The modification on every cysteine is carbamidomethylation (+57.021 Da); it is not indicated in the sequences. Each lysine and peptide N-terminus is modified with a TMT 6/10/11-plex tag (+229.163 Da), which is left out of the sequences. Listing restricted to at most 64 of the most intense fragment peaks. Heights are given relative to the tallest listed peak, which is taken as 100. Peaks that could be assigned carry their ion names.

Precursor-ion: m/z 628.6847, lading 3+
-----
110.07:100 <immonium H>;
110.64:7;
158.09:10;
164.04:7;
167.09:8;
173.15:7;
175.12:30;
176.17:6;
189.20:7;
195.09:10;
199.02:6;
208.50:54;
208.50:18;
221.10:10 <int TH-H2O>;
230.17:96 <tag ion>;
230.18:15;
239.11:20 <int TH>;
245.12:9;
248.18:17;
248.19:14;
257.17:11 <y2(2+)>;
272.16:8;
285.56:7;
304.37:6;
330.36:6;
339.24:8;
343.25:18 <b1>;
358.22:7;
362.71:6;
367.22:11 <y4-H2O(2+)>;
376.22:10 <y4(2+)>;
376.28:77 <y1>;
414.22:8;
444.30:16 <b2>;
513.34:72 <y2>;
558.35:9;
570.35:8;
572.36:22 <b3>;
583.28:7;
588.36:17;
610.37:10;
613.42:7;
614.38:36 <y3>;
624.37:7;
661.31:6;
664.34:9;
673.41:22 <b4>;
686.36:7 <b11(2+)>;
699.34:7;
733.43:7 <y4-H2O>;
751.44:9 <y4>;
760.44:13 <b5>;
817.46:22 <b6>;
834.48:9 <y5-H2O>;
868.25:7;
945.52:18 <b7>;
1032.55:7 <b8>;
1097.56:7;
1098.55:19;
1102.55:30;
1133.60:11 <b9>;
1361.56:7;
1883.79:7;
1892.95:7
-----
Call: LTQTSGQSTHTHK
Estimated confidence: 99%
Runners-up: none
Calculated mass: 1883.0267 Da; Error: +3.0 ppm; Explained intensity: 58%; Backbone bonds with an ion: 12 of 12; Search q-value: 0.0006; From protein: Proliferation marker protein Ki-67 (MKI67, P46013); Observed mass: 1883.032 Da; Stretches of unproven order: none

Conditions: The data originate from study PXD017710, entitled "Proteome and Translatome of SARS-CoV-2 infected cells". Sample source (organism): Homo sapiens. Sample details: run type: fraction series; material: cells; fraction: 8. Peptides were generated by digestion with trypsin. Mass spectrometer Q Exactive HF, fragmentation HCD.